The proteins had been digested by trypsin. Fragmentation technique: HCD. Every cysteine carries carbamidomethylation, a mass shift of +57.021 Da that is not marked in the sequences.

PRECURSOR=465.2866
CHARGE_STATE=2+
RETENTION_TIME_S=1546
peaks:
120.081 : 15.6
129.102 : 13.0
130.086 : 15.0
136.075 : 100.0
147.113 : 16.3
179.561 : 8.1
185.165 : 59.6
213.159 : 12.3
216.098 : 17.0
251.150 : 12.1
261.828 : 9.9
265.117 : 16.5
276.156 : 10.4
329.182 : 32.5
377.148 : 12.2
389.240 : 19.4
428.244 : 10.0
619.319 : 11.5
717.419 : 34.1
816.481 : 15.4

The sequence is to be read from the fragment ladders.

A neutral mass of 928.559 Da follows from the precursor at m/z 465.2866 with charge 2+.

y series, C-terminal end first, starting from the mass of water plus a proton (19.018):
y1 147.113: +128.095 = K
y2 276.156: +129.043 = E
y3 389.240: +113.084 = L/I
y ion 717.419: +328.179 = residues not identified by this step
y ion 816.481: +99.062 = V
Remainder from the last y ion to MH+: 113.08 = L/I

The b-ion series, read from the N-terminus, with a start of 1.007 (one proton):
b2 213.159: +212.152 = a gap that could be L/I + V
b4 428.244: +215.085 = a gap that could be N + T, or Q + S

Across the two ladders, b 428.244 to the complement of y 389.240: 113.09 = L/I

So far the sequence reads LV[gap 215.085]LLEK, with masses in place of the unread parts. Any L could be I.

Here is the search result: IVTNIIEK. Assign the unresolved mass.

215.085 Da is TN, whose residues add up to 215.091.
Peptide mass: 928.559 Da (calculated).

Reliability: almost certain, 99%
Ions assigned:
a(2)	185.165
y(6)	717.419
int TNI	329.182
y(3)	389.240
int TN	216.098
y(1)	147.113
y(7)	816.481
y(1)-NH3	130.086
y(1)-H2O	129.102
b(2)	213.159
y(2)	276.156
b(4)	428.244